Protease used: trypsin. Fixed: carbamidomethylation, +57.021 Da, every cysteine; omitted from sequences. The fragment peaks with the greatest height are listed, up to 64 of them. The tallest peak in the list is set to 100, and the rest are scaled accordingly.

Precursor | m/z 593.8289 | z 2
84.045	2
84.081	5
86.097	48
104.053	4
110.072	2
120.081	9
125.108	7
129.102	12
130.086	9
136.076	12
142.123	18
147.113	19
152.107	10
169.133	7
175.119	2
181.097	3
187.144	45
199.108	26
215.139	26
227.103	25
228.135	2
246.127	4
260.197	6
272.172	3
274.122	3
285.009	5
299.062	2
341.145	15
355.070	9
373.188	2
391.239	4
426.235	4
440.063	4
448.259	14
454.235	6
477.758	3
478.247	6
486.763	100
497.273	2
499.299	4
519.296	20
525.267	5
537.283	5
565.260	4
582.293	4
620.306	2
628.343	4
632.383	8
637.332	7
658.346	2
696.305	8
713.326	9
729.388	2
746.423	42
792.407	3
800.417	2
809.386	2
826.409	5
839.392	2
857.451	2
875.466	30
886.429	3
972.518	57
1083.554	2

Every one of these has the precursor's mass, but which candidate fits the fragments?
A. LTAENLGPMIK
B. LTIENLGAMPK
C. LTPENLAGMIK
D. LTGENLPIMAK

Result: C, LTPENLAGMIK. b and y ion matches: 7 for A, 5 for B, 12 for C and 5 for D.

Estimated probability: 0.99
Interpreted peaks: {"imm(E-H2O)": 84.045, "imm(K-NH3)": 84.081, "imm(L/I)": 86.097, "imm(M)": 104.053, "y1-H2O+": 129.102, "y1-NH3+": 130.086, "y1+": 147.113, "int TP-H2O": 181.097, "a2+": 187.144, "int TP": 199.108, "b2+": 215.139, "int PE": 227.103, "int NL": 228.135, "y2+": 260.197, "int PEN": 341.145, "int LAGM": 373.188, "y3+": 391.239, "y4+": 448.259, "y9-H2O++": 477.758, "y9-NH3++": 478.247, "y9++": 486.763, "y5+": 519.296, "int PENLA": 525.267, "y10++": 537.283, "y6+": 632.383, "y7+": 746.423, "y8-H2O+": 857.451, "y8+": 875.466, "y9+": 972.518}